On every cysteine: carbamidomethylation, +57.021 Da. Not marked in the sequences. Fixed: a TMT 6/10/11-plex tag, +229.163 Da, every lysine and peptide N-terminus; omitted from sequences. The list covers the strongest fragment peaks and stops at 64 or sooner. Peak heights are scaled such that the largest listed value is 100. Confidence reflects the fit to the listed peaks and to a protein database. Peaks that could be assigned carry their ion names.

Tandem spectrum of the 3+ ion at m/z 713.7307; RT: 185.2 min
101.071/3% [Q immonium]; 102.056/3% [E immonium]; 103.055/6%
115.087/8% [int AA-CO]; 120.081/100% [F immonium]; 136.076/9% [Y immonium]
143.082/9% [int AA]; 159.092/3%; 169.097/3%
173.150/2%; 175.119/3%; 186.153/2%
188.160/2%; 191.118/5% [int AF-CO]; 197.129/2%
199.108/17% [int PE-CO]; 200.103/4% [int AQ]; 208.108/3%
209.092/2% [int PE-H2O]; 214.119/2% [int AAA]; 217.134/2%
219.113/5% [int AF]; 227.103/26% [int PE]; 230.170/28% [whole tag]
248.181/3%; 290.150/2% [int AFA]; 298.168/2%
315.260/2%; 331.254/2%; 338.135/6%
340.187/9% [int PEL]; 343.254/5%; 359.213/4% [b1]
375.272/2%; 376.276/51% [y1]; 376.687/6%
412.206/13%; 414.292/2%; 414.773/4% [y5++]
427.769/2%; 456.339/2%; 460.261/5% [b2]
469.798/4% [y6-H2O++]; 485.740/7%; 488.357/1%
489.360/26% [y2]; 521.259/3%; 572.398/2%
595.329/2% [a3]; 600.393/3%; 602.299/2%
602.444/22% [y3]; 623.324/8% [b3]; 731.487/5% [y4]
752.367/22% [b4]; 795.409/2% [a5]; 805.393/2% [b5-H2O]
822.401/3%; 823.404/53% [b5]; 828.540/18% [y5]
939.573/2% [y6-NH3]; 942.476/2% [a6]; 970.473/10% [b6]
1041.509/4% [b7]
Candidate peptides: {"ETYEAFAAAQPELLK": 0.99}
PTMs: only the fixed ones
Theoretical neutral mass: 2138.1665 Da
Share of listed intensity explained: 83%
Cleavages seen: 12 of 14
Neutral mass: 2138.170 Da
Order not fixed by the main ion series: A8-Q10

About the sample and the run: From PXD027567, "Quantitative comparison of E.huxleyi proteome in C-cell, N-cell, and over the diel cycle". In terms of species, the sample is from Emiliania huxleyi. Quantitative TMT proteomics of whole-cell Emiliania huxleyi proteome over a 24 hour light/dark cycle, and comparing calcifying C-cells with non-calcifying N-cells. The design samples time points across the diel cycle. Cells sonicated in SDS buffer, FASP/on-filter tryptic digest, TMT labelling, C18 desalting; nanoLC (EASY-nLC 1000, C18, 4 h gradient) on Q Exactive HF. Digestion of the proteins employed trypsin. Fragment spectra were generated by HCD and measured on Q Exactive HF.